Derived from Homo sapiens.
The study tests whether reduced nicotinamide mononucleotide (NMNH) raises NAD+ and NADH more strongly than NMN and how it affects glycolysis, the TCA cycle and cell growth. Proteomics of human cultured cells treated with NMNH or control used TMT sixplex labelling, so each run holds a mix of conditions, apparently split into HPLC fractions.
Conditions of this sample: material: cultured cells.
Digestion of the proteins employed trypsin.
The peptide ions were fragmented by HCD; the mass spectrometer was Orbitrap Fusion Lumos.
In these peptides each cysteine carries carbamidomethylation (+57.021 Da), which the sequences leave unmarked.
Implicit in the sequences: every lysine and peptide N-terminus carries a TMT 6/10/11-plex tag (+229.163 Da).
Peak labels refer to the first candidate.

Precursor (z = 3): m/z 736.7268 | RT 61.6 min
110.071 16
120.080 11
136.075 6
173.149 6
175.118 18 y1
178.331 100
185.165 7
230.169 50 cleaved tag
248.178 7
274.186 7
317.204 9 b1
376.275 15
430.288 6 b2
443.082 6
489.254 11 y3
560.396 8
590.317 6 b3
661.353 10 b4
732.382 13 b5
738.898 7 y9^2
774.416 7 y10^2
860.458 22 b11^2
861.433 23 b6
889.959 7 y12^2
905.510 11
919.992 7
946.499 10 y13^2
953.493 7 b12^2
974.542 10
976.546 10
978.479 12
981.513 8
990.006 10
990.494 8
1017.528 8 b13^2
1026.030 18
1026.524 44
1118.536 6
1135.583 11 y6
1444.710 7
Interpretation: SLCAAELVCKEWQR
Chance of being right: 99%
Other possibilities: none close
PTMs: only the fixed ones | Formula: C90[13C]8H160N24[15N]2O27S2 | Theoretical neutral mass: 2207.1597 Da | Mass error: -0.5 ppm | Intensity explained: 40% | Backbone bonds with an ion: 10 of 13 | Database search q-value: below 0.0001 | Protein: F-box/WD repeat-containing protein 11 (FBXW11, Q9UKB1) | Protein's organism: Homo sapiens | Neutral mass: 2207.159 Da | Order taken from the database: L7-V8, C9-E11